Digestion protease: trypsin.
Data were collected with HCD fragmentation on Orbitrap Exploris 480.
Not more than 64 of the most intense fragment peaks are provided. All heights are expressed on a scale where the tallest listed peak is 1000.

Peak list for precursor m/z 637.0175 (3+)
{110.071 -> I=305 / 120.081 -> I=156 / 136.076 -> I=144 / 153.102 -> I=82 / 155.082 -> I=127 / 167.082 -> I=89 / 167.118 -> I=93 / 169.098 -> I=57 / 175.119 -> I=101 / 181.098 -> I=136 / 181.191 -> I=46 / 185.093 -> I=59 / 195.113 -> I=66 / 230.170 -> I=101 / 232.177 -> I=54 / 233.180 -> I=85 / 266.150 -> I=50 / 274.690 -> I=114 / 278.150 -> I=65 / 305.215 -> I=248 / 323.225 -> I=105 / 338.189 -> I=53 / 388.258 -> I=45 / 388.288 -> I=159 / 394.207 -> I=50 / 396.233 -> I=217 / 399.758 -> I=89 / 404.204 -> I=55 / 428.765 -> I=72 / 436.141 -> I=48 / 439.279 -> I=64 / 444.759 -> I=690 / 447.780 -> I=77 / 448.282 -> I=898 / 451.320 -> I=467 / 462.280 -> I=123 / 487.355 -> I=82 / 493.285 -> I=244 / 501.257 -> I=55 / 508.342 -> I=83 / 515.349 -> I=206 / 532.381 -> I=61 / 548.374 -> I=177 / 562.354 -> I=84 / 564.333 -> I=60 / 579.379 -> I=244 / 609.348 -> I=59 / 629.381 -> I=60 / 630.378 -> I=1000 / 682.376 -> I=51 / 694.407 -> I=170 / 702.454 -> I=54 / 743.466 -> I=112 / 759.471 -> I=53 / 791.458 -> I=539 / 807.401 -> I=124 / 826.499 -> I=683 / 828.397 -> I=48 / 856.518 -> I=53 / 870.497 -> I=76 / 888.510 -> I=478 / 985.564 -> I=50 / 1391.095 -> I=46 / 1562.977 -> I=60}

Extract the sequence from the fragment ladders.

The neutral mass calculated from the precursor m/z 637.0175 and charge 3+ is 1908.031 Da.

y ions, from the C-terminus, starting at water plus a proton (19.018):
y1 451.320: +432.302 = K(+304.21)
y2 579.379: +128.059 = Q
y3 694.407: +115.028 = D
y4 791.458: +97.051 = P
y5 888.510: +97.052 = P
y6 985.564: +97.054 = P
MH+ minus the last y ion: 923.47 = a stretch of undetermined residues

Reading the b ions from the N-terminus, with a proton (1.007) as the start:
b2 515.349: +514.342 = a gap, perhaps L/I + P, after taking off the terminal +304.21
b3 630.378: +115.029 = D
b4 743.466: +113.088 = L/I

From b 743.466, y 985.564 and the neutral mass: 181.02 = T(+79.97)

The steps fix [514.342]DLT(+79.97)PPPDQK(+304.21), where a mass stands for residues that they leave open. L = Leu or Ile.

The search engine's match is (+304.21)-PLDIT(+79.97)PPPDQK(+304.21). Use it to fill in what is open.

The gap of 514.342 is (+304.21)-PL, calculated 514.344.
The whole peptide comes to 1908.025 Da, against 1908.031 measured.

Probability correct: 0.99
Ion assignments: 167.118 -> int. PP-CO; 195.113 -> int. PP; 305.215 -> whole tag; 396.233 -> y4²⁺; 444.759 -> y5²⁺; 451.320 -> y1; 487.355 -> a2; 493.285 -> y6²⁺; 515.349 -> b2; 562.354 -> y2-NH3; 579.379 -> y2; 630.378 -> b3; 694.407 -> y3; 743.466 -> b4; 791.458 -> y4; 826.499 -> b5-H3PO4; 870.497 -> y5-H2O; 888.510 -> y5; 985.564 -> y6